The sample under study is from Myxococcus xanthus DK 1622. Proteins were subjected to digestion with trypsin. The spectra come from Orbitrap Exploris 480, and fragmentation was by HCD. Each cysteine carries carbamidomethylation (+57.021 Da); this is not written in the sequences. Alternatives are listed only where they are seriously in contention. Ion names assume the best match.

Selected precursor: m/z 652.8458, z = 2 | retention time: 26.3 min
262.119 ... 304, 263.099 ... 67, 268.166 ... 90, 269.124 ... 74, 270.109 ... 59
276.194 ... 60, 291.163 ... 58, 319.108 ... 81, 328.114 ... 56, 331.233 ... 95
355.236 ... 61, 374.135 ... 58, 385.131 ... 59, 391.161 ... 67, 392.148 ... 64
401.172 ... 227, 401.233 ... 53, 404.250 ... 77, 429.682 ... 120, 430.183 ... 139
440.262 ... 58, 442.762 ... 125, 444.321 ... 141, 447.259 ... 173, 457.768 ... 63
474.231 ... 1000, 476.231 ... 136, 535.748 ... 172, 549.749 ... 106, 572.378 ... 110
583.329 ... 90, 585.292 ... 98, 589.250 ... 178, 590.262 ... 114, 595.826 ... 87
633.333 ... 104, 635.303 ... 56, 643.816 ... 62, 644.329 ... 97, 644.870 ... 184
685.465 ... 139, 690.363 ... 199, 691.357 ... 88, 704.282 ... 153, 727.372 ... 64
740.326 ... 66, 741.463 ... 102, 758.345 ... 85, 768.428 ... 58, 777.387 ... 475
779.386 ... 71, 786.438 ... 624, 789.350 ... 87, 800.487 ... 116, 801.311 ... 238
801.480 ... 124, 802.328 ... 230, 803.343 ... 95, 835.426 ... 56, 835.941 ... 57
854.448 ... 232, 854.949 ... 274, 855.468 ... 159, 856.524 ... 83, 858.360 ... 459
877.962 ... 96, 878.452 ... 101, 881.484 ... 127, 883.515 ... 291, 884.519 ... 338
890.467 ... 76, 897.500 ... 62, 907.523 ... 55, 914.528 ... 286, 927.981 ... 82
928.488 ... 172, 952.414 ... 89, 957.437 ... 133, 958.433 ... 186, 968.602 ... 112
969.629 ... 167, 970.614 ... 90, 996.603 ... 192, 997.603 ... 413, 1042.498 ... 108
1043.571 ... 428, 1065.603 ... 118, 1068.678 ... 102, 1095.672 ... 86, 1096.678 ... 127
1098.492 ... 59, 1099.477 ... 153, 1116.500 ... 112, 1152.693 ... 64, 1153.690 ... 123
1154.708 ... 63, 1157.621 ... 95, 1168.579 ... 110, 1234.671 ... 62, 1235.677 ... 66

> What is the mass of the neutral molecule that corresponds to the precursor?
The value is 1303.677 Da, the product of (m/z − 1.00728) and 2.

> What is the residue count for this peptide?
Peptide length = 11 residues.

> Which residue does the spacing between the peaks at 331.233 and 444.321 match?
The interval measures 113.088 and matches leucine or isoleucine (L/I), residue mass 113.084.

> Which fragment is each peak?
ion	m/z
b2	262.119
y3	331.233
b3-NH3	374.135
b3	391.161
y4	444.321
y8 2+	457.768
y5	572.378
parent-NH3 2+	644.329
y6	685.465
y7	800.487
y8-NH3	897.500
y8	914.528
b8-NH3	957.437
y9	1043.571
y10	1157.621

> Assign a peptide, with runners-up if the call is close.
FNENDLQLIAK, confident
Likely co-fragmented peptide: VFNVRPGLIVGPDDPSDR (3+), giving y4 474.231, y6 704.282, y8 858.360, b8 883.515, b9 996.603, b10 1095.672, b11 1152.693